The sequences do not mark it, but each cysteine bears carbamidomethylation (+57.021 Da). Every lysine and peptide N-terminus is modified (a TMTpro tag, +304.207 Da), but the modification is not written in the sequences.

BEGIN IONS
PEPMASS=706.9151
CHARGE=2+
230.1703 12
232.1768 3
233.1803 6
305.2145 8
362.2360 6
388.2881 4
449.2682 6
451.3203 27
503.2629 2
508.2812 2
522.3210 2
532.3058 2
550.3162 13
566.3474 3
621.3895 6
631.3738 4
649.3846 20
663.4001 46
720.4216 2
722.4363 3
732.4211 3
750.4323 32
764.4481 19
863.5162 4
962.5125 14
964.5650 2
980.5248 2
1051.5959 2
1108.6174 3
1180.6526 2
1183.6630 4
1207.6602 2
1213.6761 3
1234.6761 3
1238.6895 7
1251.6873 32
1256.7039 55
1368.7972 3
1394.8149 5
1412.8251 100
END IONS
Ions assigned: 451.3203 [y(1) +K]; 566.3474 [y(2) +D]; 663.4001 [y(3) +P]; 764.4481 [y(4) +T]; 863.5162 [y(5) +V]; 964.5650 [y(6) +T]; 1051.5959 [y(7) +S]; 362.2360 [b(1) +G]; 449.2682 [b(2) +S]; 550.3162 [b(3) +T]; 649.3846 [b(4) +V]; 750.4323 [b(5) +T]; 962.5125 [b(7) +PD]; 532.3058 [b(3)-H2O]; 631.3738 [b(4)-H2O]; 732.4211 [b(5)-H2O]; 522.3210 [a(3)]; 621.3895 [a(4)]; 722.4363 [a(5)]; 1412.8251 [p]; 305.2145 [cleaved tag]
Peptide call: GSTVTPDK (99%)
Modifications: only the fixed ones | Formula: C49[13C]14H107N11[15N]4O20 | Monoisotopic mass: 1411.8168 Da | Intensity explained: 68% | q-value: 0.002 | Species: Python bivittatus | Measured neutral mass: 1411.816 Da | Residues the ladder does not order: none

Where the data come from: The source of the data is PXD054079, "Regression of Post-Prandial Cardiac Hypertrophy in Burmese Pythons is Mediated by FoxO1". The sample was prepared from Python bivittatus. The sample: material: heart ventricle tissue; mixed: pooled feeding timepoints (TMT multiplex). Proteins were subjected to digestion with trypsin. Data acquired on Q Exactive HF-X. Fragment peaks have been charge-reduced to 1+ wherever their charge could be determined.